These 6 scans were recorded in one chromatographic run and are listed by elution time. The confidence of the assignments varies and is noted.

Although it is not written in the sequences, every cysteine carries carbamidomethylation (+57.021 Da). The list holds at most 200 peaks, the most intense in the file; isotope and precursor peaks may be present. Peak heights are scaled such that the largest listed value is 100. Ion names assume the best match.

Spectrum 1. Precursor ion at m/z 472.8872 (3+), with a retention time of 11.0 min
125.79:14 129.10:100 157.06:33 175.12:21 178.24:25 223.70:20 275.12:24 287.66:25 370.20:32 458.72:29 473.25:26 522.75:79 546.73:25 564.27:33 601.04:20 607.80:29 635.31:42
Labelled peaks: 175.12 (y1), 458.72 (y9²⁺), 522.75 (y11²⁺), 564.27 (y5), 607.80 (y13²⁺), 635.31 (y6)
Call: SDGLGASGHASSTNR
Conf.: probable, 90%
Mass error: +0.6 ppm | Intensity explained: 40% | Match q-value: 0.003 | Species: Mus musculus

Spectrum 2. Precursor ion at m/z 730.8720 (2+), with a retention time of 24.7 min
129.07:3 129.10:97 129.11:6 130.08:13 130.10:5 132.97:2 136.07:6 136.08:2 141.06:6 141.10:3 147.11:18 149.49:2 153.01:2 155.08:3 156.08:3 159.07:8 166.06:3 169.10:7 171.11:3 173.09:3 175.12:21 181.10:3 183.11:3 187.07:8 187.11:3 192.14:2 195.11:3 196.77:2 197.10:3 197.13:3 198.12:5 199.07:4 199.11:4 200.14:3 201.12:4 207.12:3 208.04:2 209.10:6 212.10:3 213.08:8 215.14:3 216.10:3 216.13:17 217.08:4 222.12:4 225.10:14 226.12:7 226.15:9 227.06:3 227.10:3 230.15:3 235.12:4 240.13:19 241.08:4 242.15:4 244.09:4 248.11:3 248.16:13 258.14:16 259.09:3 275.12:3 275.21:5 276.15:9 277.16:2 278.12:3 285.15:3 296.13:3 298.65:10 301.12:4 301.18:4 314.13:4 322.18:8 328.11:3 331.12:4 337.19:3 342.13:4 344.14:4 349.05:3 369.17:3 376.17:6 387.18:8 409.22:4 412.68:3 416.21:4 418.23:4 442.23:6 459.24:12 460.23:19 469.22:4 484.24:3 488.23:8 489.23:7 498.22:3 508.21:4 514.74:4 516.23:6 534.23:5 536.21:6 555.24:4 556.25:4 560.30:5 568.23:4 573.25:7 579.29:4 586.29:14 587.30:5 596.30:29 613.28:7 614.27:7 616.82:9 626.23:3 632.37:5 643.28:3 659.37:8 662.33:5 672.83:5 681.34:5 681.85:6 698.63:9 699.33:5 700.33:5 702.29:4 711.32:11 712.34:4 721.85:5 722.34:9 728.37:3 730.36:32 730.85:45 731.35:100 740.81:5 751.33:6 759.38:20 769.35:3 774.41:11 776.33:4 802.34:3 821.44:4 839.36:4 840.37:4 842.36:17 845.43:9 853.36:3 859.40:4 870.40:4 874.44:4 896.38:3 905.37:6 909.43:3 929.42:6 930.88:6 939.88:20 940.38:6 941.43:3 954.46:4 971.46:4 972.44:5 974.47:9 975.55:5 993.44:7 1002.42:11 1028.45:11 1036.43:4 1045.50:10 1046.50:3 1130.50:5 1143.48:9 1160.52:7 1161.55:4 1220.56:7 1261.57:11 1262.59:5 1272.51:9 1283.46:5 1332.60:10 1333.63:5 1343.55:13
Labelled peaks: 129.11 (immonium R), 175.12 (y1), 183.11 (b2-NH3), 200.14 (b2), 301.18 (b3), 416.21 (b4), 774.41 (y7), 954.46 (b10-H2O), 974.47 (y9)
Call: KATDAEADVASLNR
Conf.: uncertain, 50%

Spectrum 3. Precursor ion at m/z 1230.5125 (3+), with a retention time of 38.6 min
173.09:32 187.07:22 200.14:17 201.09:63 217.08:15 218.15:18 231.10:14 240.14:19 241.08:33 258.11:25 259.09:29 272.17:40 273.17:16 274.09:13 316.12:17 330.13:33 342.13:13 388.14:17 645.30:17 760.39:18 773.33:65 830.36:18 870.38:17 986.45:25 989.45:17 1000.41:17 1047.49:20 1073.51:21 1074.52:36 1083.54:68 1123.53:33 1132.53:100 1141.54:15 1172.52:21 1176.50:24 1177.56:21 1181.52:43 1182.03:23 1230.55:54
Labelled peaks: -
Call: unassigned

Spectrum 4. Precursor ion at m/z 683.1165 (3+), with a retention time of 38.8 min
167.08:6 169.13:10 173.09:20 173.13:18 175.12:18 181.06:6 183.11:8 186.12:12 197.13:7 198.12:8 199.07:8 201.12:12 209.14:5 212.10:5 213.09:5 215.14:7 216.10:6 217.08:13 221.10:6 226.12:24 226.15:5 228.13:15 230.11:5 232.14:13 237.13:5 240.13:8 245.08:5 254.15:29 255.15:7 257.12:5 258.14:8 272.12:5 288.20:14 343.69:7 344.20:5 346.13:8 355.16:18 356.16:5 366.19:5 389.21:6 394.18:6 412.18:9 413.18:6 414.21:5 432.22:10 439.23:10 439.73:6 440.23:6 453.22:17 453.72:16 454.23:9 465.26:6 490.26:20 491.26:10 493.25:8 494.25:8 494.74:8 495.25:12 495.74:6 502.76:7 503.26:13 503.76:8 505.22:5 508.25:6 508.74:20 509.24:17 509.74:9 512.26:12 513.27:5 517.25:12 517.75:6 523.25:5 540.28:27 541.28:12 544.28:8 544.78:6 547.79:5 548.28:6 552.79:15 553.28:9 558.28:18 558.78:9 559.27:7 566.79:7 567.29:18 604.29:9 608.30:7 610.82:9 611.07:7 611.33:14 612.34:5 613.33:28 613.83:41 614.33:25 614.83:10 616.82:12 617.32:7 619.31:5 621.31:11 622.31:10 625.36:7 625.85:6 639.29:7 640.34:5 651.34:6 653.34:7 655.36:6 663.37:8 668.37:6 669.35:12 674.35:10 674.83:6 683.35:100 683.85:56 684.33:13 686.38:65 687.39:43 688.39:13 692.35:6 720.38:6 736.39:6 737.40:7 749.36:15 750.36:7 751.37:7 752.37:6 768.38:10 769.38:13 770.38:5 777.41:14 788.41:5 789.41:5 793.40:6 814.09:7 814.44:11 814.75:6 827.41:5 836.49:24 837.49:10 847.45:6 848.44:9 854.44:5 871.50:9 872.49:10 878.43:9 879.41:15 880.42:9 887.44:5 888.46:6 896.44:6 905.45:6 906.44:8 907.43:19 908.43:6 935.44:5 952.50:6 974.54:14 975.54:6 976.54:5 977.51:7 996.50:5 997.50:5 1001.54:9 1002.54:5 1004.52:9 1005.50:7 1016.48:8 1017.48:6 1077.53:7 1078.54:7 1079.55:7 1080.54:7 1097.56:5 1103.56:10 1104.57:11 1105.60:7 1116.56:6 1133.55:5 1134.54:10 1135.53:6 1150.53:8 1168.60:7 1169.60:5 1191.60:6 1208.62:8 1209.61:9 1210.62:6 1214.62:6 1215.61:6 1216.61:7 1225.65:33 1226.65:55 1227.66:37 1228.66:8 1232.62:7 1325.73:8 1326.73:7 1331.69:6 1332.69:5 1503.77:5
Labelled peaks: -
Call: no confident match
Part of the spectrum fits: ATVQGAQHVFQHVVPQEGKPVTNQK [z=4] - 173.09 (b2), 389.21 (y3), 490.26 (y4), 686.38 (y6), 871.50 (y8), 1225.65 (y11)

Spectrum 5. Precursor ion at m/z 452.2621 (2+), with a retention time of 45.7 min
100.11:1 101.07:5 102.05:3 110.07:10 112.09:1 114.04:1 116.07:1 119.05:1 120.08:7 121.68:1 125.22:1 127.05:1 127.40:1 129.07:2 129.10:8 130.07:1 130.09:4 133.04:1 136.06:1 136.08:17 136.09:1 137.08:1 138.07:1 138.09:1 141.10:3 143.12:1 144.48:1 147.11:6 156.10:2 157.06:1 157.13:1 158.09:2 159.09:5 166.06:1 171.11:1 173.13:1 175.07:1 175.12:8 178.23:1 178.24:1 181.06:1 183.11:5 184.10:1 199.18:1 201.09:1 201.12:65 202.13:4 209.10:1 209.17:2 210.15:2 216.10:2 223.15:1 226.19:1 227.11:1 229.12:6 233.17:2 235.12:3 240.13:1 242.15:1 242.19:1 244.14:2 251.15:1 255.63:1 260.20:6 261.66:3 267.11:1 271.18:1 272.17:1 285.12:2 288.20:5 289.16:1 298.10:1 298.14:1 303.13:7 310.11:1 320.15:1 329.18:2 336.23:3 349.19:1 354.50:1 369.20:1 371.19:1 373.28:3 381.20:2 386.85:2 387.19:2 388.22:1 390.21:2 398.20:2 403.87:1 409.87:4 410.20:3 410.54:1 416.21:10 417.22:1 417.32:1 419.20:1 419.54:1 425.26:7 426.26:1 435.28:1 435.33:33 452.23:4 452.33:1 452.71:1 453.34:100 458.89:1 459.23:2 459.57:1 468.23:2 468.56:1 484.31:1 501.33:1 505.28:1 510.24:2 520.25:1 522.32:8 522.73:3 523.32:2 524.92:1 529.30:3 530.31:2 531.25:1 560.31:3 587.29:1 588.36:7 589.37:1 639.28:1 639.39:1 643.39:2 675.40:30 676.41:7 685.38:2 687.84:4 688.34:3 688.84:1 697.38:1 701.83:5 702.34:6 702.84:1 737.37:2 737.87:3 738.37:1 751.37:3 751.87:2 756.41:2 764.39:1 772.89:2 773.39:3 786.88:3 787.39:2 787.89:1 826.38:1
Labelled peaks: 101.07 (immonium Q), 129.10 (y1-H2O), 130.09 (y1-NH3), 147.11 (y1), 201.12 (a2), 202.13 (a2 13C), 229.12 (b2), 242.19 (y2-H2O), 260.20 (y2), 285.12 (internal SSQ-H2O), 298.14 (b3-H2O), 303.13 (internal SSQ), 329.18 (internal SQL), 373.28 (y3), 416.21 (internal LSSQ), 417.22 (internal LSSQ 13C), 484.31 (y4-NH3), 531.25 (b5), 675.40 (y6), 676.41 (y6 13C)
Call: DLSSQLLK
Conf.: uncertain, 60%
Looks chimeric with: SRHEEHERPPFVAYPHLR [z=5] - 175.12 (y1), 244.14 (b2), 288.20 (y2), 425.26 (y3), 510.24 (b4), 522.32 (y4), 639.28 (b5), 756.41 (y6)

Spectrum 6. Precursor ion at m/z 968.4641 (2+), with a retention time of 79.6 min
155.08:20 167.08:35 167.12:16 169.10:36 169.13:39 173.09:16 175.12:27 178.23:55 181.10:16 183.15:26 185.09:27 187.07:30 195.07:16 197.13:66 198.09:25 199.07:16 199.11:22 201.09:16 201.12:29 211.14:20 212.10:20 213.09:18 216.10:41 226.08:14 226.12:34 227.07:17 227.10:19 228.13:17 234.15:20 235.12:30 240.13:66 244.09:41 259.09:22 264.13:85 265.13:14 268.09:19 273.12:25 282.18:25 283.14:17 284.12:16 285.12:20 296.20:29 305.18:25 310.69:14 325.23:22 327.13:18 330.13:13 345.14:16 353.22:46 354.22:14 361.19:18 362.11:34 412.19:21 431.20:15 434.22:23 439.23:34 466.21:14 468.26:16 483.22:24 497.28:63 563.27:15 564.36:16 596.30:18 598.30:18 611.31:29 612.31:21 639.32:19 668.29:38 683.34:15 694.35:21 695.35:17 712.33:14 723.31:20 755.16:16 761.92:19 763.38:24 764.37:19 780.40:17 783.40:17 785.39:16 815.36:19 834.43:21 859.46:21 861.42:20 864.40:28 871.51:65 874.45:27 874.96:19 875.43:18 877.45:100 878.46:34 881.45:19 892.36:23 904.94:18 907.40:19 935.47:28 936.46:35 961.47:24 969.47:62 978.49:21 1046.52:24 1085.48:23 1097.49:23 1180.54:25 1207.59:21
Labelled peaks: -
Call: unidentified

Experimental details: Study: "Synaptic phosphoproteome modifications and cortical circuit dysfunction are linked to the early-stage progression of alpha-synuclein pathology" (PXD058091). Species sampled: Mus musculus. Sample details: strain: C57; material: sensorimotor cortex homogenate; treatment: alpha-synuclein preformed fibrils; time: 3 months post-injection; extract: phosphopeptide enrichment (PolyMAC). Proteins were digested with trypsin. The instrument was Orbitrap Fusion Lumos, and the fragmentation method was HCD.